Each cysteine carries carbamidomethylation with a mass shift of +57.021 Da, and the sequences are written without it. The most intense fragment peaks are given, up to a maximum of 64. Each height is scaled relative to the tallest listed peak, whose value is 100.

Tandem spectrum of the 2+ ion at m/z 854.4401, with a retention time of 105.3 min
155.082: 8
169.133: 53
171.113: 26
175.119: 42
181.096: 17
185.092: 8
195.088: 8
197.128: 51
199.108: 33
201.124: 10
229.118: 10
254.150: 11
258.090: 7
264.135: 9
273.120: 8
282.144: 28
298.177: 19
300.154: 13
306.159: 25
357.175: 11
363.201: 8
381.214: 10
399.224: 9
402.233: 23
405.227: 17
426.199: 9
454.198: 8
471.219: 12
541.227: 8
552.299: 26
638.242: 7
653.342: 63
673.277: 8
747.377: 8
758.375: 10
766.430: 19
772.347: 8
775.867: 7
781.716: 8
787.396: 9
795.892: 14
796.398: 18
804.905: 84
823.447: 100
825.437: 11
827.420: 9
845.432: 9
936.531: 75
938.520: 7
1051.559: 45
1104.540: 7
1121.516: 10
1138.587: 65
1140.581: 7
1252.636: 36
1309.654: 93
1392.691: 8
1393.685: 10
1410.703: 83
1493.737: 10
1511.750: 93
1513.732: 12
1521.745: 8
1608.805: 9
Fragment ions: 175.119 -> y1 | 306.159 -> y2 | 405.227 -> y3 | 552.299 -> y4 | 653.342 -> y5 | 766.430 -> y6 | 823.447 -> y7 | 936.531 -> y8 | 1051.559 -> y9 | 1138.587 -> y10 | 1252.636 -> y11 | 1309.654 -> y12 | 1410.703 -> y13 | 1511.750 -> y14 | 1608.805 -> y15 | 804.905 -> y15^2 | 197.128 -> b2 | 298.177 -> b3 | 399.224 -> b4 | 772.347 -> b8 | 1392.691 -> y13-18 | 1393.685 -> y13-17 | 1493.737 -> y14-18 | 747.377 -> y14-18^2 | 796.398 -> y15-17^2 | 381.214 -> b4-18 | 169.133 -> a2 | 845.432 -> prec-18^2 | 171.113 -> internal LG | 181.096 -> internal PT-18 | 199.108 -> internal PT | 201.124 -> internal DL-28 | 229.118 -> internal DL | 273.120 -> internal TGN | 282.144 -> internal PTT-18 | 300.154 -> internal PTT | 357.175 -> internal PTTG | 471.219 -> internal PTTGN
Possible sequences:
1. VPTTGNSDLGITFVMR (99%)
PTMs: none | Elemental formula: C74H122N20O24S | Error: -0.3 ppm | Bonds covered: 15 of 15 | Source protein: Lipoprotein (SPO2341a, V5UZD6) | Position in protein: 78-93 | Organism: Ruegeria pomeroyi | Order not shown by the fragments: none

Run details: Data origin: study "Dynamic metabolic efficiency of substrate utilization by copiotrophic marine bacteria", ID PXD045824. The study's record names Alteromonas macleodii and Ruegeria pomeroyi DSS-3. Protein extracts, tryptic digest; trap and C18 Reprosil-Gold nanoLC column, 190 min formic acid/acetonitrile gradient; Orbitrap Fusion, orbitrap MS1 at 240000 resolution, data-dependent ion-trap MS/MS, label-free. Recorded for this sample: strain: DSS-3; material: cells; medium: acetate. The proteins had been digested by trypsin. For these measurements the instrument was Orbitrap Fusion.